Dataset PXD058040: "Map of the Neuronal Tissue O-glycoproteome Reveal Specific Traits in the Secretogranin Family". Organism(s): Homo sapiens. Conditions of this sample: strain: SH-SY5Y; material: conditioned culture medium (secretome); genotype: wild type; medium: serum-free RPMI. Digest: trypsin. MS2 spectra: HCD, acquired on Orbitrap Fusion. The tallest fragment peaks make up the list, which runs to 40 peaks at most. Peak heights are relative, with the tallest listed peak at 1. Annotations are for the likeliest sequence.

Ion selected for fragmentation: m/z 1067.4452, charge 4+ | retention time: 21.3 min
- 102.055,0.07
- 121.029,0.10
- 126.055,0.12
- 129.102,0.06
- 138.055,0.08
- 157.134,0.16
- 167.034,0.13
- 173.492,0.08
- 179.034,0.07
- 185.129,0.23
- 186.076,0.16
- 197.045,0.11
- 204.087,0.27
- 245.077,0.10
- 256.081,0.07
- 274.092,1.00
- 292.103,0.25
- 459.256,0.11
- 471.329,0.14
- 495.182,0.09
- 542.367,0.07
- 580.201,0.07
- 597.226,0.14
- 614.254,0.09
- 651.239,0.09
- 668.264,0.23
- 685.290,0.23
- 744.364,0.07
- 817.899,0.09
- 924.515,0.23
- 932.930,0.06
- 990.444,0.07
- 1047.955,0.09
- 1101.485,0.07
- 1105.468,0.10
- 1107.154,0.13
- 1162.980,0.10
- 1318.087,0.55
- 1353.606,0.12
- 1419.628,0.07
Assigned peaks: none made
Best candidate: unidentified
Measured neutral mass: 4265.752 Da